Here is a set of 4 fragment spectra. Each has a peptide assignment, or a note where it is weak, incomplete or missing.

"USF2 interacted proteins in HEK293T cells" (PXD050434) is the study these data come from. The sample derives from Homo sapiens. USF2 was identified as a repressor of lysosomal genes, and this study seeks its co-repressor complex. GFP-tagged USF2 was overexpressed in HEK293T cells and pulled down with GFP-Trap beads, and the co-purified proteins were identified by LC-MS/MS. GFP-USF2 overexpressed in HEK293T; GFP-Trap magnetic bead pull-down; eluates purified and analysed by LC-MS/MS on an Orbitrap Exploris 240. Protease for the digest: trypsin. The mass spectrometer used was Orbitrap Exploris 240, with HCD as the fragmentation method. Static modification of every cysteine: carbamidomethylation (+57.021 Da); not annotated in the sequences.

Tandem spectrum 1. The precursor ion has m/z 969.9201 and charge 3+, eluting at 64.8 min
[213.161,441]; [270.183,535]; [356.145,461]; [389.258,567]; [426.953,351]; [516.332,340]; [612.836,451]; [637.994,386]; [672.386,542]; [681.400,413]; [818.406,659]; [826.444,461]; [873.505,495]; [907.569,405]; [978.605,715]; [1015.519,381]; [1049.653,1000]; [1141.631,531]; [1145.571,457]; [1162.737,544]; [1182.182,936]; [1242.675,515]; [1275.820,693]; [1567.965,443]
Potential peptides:
* VIGFKPEEIQTVYKILAAILHLGNLK: probable
Mods: none; Formula: C138H227N33O35; Bond coverage: 11 of 25
Peak identities:
| m/z | ion |
|---|---|
| 1049.653 | y10 |
| 1182.182 | y21 2+ |
| 978.605 | y9 |
| 1275.820 | y12 |
| 1162.737 | y11 |
| 270.183 | b3 |
| 1141.631 | b10 |
| 1242.675 | b11 |
| 873.505 | b15 2+ |
| 356.145 | PEE internal |
| 612.836 | b11-H2O 2+ |
| 213.161 | b2 |
| 681.400 | y6 |
| 907.569 | y8 |

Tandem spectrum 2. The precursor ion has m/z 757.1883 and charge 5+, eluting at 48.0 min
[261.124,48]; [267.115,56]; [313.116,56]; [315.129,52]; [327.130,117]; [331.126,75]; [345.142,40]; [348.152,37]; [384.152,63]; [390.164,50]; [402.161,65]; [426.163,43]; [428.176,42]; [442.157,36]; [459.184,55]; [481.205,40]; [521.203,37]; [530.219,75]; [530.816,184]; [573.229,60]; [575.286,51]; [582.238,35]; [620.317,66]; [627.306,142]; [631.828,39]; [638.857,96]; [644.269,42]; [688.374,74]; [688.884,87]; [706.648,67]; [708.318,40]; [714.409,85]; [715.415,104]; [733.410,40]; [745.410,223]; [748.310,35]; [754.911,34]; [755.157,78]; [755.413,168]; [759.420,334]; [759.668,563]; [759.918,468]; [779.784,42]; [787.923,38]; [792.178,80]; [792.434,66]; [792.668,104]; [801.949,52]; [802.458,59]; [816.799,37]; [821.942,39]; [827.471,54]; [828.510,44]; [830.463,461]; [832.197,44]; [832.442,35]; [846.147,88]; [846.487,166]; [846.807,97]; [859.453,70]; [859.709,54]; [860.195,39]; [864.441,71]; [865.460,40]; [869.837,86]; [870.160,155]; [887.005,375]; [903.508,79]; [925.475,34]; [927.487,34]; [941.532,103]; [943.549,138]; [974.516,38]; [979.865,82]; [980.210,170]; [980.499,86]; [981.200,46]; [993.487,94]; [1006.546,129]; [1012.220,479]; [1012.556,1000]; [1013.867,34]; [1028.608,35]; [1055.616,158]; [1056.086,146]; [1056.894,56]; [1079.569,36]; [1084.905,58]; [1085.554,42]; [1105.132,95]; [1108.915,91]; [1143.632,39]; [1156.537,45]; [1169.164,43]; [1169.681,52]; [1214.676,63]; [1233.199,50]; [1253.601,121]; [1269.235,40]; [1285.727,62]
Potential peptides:
* NTDQASMPDNTAAQKVSHLLGINVTDFTRGILTPR: secure
Mods: none; Formula: C161H265N49O54S; Bond coverage: 19 of 34
Peak identities:
| m/z | ion |
|---|---|
| 1012.556 | y28 3+ isotope |
| 1012.220 | y28 3+ |
| 830.463 | y15 2+ |
| 887.005 | y16 2+ |
| 745.410 | y13 2+ |
| 530.816 | y9 2+ |
| 846.487 | y23 3+ isotope |
| 943.549 | y17 2+ |
| 1253.601 | b24 2+ |
| 327.130 | PDN internal |
| 941.532 | y26 3+ |
| 638.857 | y11 2+ |
| 1105.132 | y20 2+ |
| 846.147 | y23 3+ |
| 869.837 | y24 3+ |
| 979.865 | y27 3+ |
| 903.508 | y25 3+ |
| 530.219 | b5 |
| 331.126 | b3 |
| 402.161 | DQAS internal |
| 802.458 | y14 2+ isotope |
| 1084.905 | y30 3+ |
| 313.116 | b3-H2O |
| 459.184 | b4 |
| 801.949 | y14 2+ |
| 315.129 | DQA internal |
| 1233.199 | y22 2+ |
| 1169.164 | y21 2+ |
| 779.784 | y21 3+ |
| 428.176 | PDNT internal |
| 345.142 | TDQ internal |
| 821.942 | y15-NH3 2+ |
| 442.157 | b4-NH3 |

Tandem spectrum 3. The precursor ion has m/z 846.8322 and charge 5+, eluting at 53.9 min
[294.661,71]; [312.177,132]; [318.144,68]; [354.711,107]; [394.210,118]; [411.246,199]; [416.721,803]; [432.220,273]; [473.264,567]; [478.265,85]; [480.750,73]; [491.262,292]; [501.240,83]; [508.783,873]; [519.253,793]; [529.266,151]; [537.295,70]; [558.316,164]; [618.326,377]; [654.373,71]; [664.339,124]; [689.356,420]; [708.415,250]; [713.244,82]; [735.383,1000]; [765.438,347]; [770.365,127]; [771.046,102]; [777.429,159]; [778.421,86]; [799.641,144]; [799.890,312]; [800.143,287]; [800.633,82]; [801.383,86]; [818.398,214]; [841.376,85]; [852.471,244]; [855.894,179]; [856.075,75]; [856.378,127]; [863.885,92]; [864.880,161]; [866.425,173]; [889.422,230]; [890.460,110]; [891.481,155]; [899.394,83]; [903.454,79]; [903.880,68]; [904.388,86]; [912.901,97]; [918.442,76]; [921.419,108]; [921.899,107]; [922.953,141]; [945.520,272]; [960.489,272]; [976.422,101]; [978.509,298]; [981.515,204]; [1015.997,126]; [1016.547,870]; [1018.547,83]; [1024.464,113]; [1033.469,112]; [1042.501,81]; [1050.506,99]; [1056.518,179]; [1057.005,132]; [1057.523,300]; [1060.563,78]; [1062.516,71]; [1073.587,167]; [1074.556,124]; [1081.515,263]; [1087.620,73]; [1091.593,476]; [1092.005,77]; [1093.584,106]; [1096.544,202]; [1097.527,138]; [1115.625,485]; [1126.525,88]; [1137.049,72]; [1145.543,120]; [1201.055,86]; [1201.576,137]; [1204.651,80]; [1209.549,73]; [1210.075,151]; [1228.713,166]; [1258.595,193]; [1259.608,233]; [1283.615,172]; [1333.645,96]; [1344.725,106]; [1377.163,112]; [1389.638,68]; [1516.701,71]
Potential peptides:
* KYSVWVGGSILASLSTFQQM(ox)WISKQEYDESGPSIVHR: uncertain
* KYSVW(ox)VGGSILASLSTFQQMWISKQEYDESGPSIVHR: uncertain
Peak identities for the first candidate:
| m/z | ion |
|---|---|
| 765.438 | y7 |
| 491.262 | y9 2+ |
| 708.415 | y6 |
| 852.471 | y8 |
| 1259.608 | y11 |
| 981.515 | y9 |
| 1096.544 | y10 |
| 411.246 | y3 |
| 866.425 | y15 2+ |
| 922.953 | y16 2+ |
| 312.177 | y2 |
| 1015.997 | y17 2+ |
| 664.339 | b5 |
| 890.460 | b17-NH3 2+ |
| 354.711 | y6 2+ |
| 478.265 | b4 |
| 1018.547 | b19-NH3 2+ |
| 1060.563 | b10-NH3 |
| 1516.701 | y13 |

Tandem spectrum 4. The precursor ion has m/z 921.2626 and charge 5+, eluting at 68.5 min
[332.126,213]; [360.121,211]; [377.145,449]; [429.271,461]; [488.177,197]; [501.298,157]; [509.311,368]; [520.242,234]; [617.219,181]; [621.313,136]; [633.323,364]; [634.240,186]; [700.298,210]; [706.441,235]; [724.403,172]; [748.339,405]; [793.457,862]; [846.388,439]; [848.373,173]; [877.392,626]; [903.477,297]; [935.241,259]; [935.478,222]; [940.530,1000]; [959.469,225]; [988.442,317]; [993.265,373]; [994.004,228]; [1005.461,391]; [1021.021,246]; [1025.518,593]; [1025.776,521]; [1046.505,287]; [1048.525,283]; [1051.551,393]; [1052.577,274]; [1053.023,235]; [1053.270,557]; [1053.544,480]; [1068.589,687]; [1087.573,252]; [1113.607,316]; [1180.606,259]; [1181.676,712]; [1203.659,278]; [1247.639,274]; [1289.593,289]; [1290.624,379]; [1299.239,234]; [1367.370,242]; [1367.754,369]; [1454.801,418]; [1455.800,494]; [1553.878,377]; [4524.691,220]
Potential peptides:
* DNFQETMEAMHIMGFSHEEILSMLKVVSSVLQFGNISFKK: probable
Mods: none; Formula: C205H321N51O61S4; Bond coverage: 12 of 39
Peak identities:
| m/z | ion |
|---|---|
| 940.530 | y8 |
| 793.457 | y7 |
| 1181.676 | y10 |
| 1068.589 | y9 |
| 1455.800 | y13 isotope |
| 377.145 | b3 |
| 1454.801 | y13 |
| 1051.551 | y9-NH3 |
| 1553.878 | y14 |
| 1367.754 | y12 |
| 509.311 | y4 |
| 1289.593 | b34 3+ |
| 1052.577 | y28 3+ |
| 332.126 | MEA internal |
| 360.121 | b3-NH3 |
| 488.177 | b4-NH3 |
| 634.240 | b5 |
| 617.219 | b5-NH3 |